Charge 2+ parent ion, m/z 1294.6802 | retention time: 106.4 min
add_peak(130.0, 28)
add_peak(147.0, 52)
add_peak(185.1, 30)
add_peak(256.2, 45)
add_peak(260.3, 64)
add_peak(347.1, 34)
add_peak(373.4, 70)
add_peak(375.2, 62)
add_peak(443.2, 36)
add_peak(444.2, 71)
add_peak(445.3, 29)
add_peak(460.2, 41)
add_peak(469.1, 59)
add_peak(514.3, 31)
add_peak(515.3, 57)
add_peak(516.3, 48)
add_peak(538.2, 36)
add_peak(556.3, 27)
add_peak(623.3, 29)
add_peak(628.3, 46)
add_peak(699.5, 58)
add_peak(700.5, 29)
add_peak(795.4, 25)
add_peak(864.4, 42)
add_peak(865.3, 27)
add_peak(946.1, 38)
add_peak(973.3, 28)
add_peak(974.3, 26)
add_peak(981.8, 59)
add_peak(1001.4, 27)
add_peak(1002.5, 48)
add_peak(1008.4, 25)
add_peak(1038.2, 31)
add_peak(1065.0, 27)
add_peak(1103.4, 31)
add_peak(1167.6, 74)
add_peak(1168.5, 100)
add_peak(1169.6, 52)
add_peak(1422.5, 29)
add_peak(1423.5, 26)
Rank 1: LGFGIYNVHTGFDPANADALAALLK - almost certain
Calculated mass: 2587.3435 Da
Mass error: +0.9 ppm
Bonds covered: 12 of 24
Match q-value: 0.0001
Neutral mass: 2587.346 Da
Order taken from the database: L1-G4, I5-V8, T10-D13, P14-A15, N16-D18
Explained peaks: 147.0: y1, 260.3: y2, 373.4: y3, 444.2: y4, 515.3: y5, 628.3: y6, 699.5: y7, 1167.6: y12, 375.2: b4, 864.4: b8, 1001.4: b9, 795.4: b15^2, 130.0: y1-NH3, 460.2: a5, 623.3: a6, 973.3: a9, 445.3: y4 13C, 700.5: y7 13C, 865.3: b8 13C

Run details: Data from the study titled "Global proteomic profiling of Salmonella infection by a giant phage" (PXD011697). Material from Salmonella phage SPN3US was analysed. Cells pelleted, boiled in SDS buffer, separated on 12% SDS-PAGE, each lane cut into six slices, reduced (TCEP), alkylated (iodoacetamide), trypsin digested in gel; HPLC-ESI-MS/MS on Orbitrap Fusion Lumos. Proteolytic enzyme: trypsin. Acquisition instrument: Orbitrap Fusion Lumos. Low-resolution MS/MS; allow 0.5 m/z on fragment masses.